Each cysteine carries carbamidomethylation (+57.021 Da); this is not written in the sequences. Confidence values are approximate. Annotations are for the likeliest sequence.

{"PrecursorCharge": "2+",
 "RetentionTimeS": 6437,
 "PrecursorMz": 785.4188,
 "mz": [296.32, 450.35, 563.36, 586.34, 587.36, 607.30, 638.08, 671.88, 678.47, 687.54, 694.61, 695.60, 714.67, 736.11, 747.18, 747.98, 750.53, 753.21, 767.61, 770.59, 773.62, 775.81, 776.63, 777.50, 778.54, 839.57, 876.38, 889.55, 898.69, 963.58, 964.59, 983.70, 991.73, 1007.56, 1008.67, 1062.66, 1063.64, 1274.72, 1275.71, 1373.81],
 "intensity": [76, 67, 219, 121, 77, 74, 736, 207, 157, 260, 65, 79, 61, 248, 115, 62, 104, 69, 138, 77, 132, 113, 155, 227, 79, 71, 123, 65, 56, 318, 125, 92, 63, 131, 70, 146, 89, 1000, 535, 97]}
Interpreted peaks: 450.35 (y3) | 563.36 (y4) | 678.47 (y5) | 777.50 (y6) | 876.38 (y7) | 963.58 (y8) | 1062.66 (y9) | 1274.72 (y11) | 638.08 (y11^2) | 1373.81 (y12) | 687.54 (y12^2) | 736.11 (y13^2) | 296.32 (b3) | 607.30 (b6) | 694.61 (b7) | 1007.56 (b10) | 776.63 (precursor-H2O^2) | 778.54 (y6 iso1) | 964.59 (y8 iso1) | 1008.67 (b10 iso1) | 1063.64 (y9 iso1) | 1275.71 (y11 iso1)
Proposed peptide: VPVPDVSVVDLTCR(me)
Posterior probability: 85%
Modifications: methylation on R14 | Elemental formula: C68H116N18O22S | Share of listed intensity explained: 75% | Backbone bonds with an ion: 10 of 13 | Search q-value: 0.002 | Measured neutral mass: 1568.823 Da | Residues whose order the peaks leave open: P4-D5, T12-R14

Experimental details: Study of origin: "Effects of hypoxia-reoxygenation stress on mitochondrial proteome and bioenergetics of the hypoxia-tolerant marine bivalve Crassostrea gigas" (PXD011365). Organism: Magallana gigas. Conditions of this sample: material: gill mitochondria; extract: phosphoprotein-enriched mitochondrial proteins. Proteins were digested with trypsin. Peptide fragmentation: CID. Fragments were measured at unit resolution, so match them within 0.5 m/z.